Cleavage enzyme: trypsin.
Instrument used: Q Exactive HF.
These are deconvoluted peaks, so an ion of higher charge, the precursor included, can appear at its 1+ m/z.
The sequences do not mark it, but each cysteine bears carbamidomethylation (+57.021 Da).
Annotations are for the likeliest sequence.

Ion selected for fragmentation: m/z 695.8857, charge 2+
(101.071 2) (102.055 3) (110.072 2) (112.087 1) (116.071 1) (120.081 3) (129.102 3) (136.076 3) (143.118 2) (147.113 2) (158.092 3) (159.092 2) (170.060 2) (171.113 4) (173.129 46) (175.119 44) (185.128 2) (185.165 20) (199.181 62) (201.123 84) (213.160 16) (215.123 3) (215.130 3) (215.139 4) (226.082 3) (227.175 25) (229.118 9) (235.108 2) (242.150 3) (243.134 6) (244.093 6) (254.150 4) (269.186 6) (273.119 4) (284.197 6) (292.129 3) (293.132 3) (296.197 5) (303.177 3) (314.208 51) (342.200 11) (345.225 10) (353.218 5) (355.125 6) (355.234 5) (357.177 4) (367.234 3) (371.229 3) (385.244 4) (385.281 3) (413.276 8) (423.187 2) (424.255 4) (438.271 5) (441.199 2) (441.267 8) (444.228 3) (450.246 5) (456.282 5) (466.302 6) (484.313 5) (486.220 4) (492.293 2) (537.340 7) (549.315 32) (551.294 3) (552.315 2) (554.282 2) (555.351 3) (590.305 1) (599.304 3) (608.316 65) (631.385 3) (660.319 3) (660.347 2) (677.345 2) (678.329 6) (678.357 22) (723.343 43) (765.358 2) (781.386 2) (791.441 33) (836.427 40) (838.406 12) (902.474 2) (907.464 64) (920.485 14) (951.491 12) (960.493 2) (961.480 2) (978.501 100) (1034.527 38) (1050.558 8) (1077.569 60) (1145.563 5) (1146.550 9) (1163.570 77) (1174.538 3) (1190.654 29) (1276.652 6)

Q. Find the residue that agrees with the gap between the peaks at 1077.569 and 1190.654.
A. Observed difference: 113.085. Matching residue: leucine or isoleucine (L/I). Residue mass: 113.084.

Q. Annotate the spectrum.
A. 175.119 -> y1 +R; 303.177 -> y2 +Q; 450.246 -> y3 +F; 551.294 -> y4 +T; 608.316 -> y5 +G; 723.343 -> y6 +D; 836.427 -> y7 +L; 907.464 -> y8 +A; 978.501 -> y9 +A; 1077.569 -> y10 +V; 1190.654 -> y11 +I; 201.123 -> b2 +TV; 314.208 -> b3 +I; 413.276 -> b4 +V; 484.313 -> b5 +A; 555.351 -> b6 +A; 158.092 -> y1-NH3; 590.305 -> y5-H2O; 960.493 -> y9-H2O; 961.480 -> y9-NH3; 296.197 -> b3-H2O; 466.302 -> b5-H2O; 537.340 -> b6-H2O; 173.129 -> a2; 385.281 -> a4; 143.118 -> internal-VA-CO; 171.113 -> internal-VA; 185.128 -> internal-AL; 185.165 -> internal-VI-CO; 213.160 -> internal-VI; 229.118 -> internal-LD; 242.150 -> internal-VAA; 284.197 -> internal-IVA; 355.234 -> internal-IVAA; 357.177 -> internal-ALDG; 101.071 -> imm. Q; 112.087 -> imm. R-NH3; 120.081 -> imm. F

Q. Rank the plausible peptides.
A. TVIVAALDGTFQR
Probability: 0.99

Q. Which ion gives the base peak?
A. The identity of the m/z 978.501 peak is y9: the last 9 residues (AALDGTFQR), charge 1+.

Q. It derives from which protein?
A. Thymidine kinase, cytosolic (TK1, P04183), residues 118 to 130.

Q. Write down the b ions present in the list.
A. b2, b3, b4, b5 and b6.